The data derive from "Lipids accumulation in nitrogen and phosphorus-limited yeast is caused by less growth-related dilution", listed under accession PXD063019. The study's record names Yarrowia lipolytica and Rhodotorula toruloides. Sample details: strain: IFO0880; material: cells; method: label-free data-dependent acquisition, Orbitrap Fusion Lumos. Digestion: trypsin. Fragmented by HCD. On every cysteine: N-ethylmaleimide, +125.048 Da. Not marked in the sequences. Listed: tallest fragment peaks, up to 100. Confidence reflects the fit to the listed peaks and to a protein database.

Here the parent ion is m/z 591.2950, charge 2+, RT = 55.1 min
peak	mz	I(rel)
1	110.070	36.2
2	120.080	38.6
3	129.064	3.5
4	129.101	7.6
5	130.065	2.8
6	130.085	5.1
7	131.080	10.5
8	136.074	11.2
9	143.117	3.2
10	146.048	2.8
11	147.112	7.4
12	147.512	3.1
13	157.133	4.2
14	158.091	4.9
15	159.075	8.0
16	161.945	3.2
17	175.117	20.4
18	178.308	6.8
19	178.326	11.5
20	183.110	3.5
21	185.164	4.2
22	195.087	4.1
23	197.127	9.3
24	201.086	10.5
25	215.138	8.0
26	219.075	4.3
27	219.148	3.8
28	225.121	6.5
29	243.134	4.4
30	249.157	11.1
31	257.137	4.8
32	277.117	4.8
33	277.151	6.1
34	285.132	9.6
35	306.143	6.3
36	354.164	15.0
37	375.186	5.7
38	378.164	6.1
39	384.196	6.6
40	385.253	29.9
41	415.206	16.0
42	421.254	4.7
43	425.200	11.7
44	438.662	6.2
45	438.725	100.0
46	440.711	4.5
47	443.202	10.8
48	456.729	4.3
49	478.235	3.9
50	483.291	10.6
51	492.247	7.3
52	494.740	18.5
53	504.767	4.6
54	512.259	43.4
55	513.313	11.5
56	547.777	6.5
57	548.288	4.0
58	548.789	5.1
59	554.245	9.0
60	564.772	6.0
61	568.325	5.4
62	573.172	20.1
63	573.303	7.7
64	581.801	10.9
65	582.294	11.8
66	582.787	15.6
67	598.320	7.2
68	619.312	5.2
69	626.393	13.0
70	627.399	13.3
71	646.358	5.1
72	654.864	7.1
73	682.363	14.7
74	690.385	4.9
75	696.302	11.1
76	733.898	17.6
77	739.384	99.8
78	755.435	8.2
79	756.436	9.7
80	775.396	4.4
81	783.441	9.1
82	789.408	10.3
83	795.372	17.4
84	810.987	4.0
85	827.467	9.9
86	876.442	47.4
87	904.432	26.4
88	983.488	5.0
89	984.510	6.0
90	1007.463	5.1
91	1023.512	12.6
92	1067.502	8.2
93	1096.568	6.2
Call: SAFHGNFFVR (confidence 0.99)
Modifications: none; Molecular formula: C56H76N16O13; Calculated mass: 1180.5778 Da; Matched intensity: 46%; Bonds covered: 8 of 9; Measured neutral mass: 1180.575 Da; Specificity: one end was not made by the enzyme; Residues whose order the peaks leave open: F8-V9
Marked peaks:
ion	m/z
y1	175.117
y3	421.254
y4	568.325
y5	682.363
y6	739.384
y7	876.442
y7++	438.725
y8	1023.512
y8++	512.259
y9++	547.777
b2	159.075
b3	306.143
b4	443.202
b9	1007.463
y1-NH3	158.091
a2	131.080
a4	415.206
internal HG	195.087
internal FH-CO	257.137
internal FH	285.132
Imm-H	110.070
Imm-F	120.080